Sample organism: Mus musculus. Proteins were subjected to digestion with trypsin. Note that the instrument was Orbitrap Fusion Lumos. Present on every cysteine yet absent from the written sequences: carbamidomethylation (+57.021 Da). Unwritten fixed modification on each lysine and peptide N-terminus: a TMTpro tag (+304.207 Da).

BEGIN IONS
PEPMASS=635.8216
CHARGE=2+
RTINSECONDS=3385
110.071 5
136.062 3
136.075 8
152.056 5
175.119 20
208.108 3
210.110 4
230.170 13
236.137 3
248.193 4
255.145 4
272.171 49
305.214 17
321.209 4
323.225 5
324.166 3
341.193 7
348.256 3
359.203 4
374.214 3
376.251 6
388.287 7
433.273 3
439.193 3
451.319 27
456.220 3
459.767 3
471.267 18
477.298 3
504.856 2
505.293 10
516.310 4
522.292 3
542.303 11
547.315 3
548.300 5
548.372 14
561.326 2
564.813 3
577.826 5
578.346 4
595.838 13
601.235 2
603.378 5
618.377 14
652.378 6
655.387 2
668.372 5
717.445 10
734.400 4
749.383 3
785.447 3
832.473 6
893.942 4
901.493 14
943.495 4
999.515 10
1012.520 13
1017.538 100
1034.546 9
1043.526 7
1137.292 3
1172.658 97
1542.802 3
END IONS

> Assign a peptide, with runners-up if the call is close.
AELVDS[Phospho]PR 0.99

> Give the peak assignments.
y1+ +R 175.12 | y2+ +P 272.17 | b1+ +A 376.25 | b2+ +E 505.29 | b3+ +L 618.38 | b4+ +V 717.45 | b5+ +D 832.47 | y2-NH3+ 255.15 | y3-H3PO4+ 341.19 | y4-H3PO4+ 456.22 | y6-H3PO4+ 668.37 | y7-H2O++ 439.19 | b6-H3PO4+ 901.49 | a1+ 348.26 | a2+ 477.30 | whole tag 305.21

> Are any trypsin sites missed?
None present.

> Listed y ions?
y1 and y2.

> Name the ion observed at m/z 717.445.
m/z 717.445, ion b4+, the first 4 residues (AELV), charge 1+.